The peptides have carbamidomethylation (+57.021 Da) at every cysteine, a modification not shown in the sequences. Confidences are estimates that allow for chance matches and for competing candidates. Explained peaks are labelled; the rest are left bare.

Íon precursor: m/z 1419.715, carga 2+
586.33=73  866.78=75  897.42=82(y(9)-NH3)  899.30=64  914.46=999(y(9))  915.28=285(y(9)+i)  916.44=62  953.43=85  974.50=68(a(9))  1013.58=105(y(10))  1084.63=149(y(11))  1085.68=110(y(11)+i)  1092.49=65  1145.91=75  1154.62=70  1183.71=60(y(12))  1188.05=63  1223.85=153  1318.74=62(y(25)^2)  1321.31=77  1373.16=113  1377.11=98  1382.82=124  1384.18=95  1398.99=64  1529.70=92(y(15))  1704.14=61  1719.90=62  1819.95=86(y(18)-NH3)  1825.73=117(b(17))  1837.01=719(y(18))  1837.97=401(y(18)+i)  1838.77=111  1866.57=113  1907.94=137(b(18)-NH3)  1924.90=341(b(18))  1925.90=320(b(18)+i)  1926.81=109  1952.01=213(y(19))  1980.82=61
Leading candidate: DSPNFNLVDPPIMNTVAVPSGGWAAIR, highly likely
Modifications: none; Chemical formula: C127H196N34O38S; Intensity explained: 70%; Observed mass: 2837.415 Da

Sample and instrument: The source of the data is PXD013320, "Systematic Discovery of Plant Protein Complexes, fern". Sampled organism(s): Ceratopteris richardii. The sample: run type: fraction series; material: frond extract; extract: native extract, size exclusion chromatography. Cleavage enzyme: trypsin. Spectrometer: Orbitrap Fusion. Fragments were measured at unit resolution, so match them within 0.5 m/z.